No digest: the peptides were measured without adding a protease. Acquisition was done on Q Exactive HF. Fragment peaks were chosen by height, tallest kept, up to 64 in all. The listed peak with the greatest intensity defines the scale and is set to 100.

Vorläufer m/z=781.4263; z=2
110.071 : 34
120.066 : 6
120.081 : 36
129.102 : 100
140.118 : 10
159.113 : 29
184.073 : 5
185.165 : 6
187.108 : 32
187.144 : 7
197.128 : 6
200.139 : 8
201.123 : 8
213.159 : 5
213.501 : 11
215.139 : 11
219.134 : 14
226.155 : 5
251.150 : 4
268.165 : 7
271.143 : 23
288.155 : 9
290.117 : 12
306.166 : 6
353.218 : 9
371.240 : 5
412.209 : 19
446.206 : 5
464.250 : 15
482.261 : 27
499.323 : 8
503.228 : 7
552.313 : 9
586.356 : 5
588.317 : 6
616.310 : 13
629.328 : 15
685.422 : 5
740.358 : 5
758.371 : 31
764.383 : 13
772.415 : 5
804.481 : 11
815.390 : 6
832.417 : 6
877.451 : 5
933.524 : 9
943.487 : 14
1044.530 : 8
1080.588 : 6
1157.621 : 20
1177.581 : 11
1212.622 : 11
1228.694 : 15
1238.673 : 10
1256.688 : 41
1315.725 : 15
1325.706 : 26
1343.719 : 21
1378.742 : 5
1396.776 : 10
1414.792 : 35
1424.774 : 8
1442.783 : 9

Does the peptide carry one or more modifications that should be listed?
Yes. To report: cyclisation to pyroglutamate on the N-terminus.

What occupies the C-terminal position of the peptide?
T, threonine.

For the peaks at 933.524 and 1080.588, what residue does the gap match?
The difference is 147.064, which corresponds to phenylalanine (F), residue mass 147.068.

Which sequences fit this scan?
(pyro)-QLKEFEGKTLVSVT
Confidence in the match: 0.99
Competing matches: nothing close

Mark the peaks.
120.066 y1; 120.081 immonium F; 159.113 int VS-CO; 185.165 int LV-CO; 187.108 int VS; 187.144 int TL-CO; 197.128 a2; 201.123 y2-H2O; 213.159 int LV; 215.139 int TL; 219.134 y2; 288.155 y3-H2O; 306.166 y3; 353.218 b3; 464.250 b4-H2O; 482.261 b4; 629.328 b5; 740.358 b6-H2O; 758.371 b6; 772.415 precursor-H2O^2+; 804.481 y8; 815.390 b7; 933.524 y9; 943.487 b8; 1044.530 b9; 1080.588 y10; 1157.621 b10; 1228.694 a11; 1238.673 b11-H2O; 1256.688 b11; 1315.725 a12; 1325.706 b12-H2O; 1343.719 b12; 1414.792 a13; 1424.774 b13-H2O; 1442.783 b13